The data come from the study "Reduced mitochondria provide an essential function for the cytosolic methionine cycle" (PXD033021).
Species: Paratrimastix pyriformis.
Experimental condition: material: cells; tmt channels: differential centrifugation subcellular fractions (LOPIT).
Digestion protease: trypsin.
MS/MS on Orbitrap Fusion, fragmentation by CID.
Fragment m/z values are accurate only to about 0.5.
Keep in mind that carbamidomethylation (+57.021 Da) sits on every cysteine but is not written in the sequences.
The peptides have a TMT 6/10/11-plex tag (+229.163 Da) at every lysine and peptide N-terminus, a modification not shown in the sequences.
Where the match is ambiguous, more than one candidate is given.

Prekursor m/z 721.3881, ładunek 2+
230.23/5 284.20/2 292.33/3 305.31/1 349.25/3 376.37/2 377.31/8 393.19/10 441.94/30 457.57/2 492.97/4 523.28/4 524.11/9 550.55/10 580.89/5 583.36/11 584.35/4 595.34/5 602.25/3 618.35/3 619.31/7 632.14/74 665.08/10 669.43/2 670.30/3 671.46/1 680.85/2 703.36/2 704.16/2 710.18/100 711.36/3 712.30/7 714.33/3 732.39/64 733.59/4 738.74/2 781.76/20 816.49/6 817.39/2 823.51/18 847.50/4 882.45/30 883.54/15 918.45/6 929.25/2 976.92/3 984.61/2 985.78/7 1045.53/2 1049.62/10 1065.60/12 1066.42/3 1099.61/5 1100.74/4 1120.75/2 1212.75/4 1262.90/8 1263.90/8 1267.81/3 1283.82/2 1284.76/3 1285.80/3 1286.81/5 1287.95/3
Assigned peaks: y3 at 393.19, y5 at 619.31, y6 at 732.39, y7 at 847.50, y8 at 918.45, y9 at 1065.60, b1 at 377.31, b2 at 524.11, b3 at 595.34, b4 at 710.18, b5 at 823.51, b7 at 1049.62, b8 at 1120.75, b9 at 1267.81, y5-17 at 602.25, y6-18 at 714.33, a1 at 349.25, b4 13C at 711.36, y6 13C at 733.59, y9 13C at 1066.42
Best hit: FFADLPEAFR
Confidence: 99%
Modified residues: only the fixed ones | Chemical formula: C67[13C]4H101N14[15N]O17 | Calculated mass: 1440.7604 Da | Error: +0.8 ppm | Explained intensity: 46% | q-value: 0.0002 | From protein: Clathrin heavy chain (PAPYR_10260, A0ABQ8U846) | Residues: 1568-1577 | Organism: Paratrimastix pyriformis